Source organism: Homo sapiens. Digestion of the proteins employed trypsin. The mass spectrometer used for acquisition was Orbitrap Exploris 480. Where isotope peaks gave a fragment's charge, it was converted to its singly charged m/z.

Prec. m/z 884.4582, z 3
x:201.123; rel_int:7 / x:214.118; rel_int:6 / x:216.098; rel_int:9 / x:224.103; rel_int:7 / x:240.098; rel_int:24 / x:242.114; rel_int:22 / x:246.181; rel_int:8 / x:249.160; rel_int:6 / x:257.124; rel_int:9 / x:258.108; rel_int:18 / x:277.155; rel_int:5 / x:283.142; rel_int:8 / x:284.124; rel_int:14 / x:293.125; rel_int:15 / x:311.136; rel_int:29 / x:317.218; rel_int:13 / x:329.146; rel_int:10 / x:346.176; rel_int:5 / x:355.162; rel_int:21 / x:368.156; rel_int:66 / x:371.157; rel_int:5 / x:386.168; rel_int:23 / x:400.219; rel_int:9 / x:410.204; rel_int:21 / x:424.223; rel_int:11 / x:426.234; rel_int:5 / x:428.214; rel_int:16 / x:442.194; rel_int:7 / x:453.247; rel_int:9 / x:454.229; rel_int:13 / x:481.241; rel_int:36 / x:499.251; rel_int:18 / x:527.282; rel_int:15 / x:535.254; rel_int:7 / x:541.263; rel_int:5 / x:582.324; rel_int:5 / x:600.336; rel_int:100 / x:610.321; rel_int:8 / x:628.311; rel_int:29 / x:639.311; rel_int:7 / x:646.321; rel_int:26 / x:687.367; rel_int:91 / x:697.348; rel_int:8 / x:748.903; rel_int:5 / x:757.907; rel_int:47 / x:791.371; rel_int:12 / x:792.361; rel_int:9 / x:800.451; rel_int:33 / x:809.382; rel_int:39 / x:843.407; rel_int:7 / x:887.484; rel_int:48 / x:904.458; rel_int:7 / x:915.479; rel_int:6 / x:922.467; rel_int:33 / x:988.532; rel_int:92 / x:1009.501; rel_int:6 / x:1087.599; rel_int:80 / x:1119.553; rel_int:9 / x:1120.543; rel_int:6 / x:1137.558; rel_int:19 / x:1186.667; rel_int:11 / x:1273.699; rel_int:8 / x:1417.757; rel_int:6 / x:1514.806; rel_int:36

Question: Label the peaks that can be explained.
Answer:
  201.123 int(IS)
  216.098 int(SQ)
  224.103 int(PGS-H2O)
  240.098 b2-H2O
  242.114 int(PGS)
  246.181 y2
  249.160 int(YI-CO)
  257.124 int(QQ)
  258.108 b2
  277.155 int(YI)
  283.142 int(QPG)
  284.124 int(PGE)
  317.218 y3
  329.146 int(PGSS)
  355.162 int(PGEA)
  368.156 b3-H2O
  371.157 int(SPGE)
  386.168 b3
  424.223 int(LFY)
  426.234 int(ISQP)
  428.214 int(PGSSV)
  454.229 int(PGEAV)
  481.241 b4-H2O
  499.251 b4
  527.282 int(PGSSVV)
  582.324 y6-H2O
  600.336 y6
  628.311 b5-H2O
  646.321 b5
  687.367 y7
  748.903 y16-H2O²⁺
  757.907 y16²⁺
  791.371 b6-H2O
  792.361 b6-NH3
  800.451 y8
  809.382 b6
  887.484 y9
  904.458 b7-H2O
  922.467 b7
  988.532 y10
  1009.501 b8
  1087.599 y11
  1119.553 b9-H2O
  1137.558 b9
  1186.667 y12
  1273.699 y13
  1417.757 y15
  1514.806 y16

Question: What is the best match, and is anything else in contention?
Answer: EQQLFYISQPGSSVVTSLSPGEAVK
Conf.: high, 99%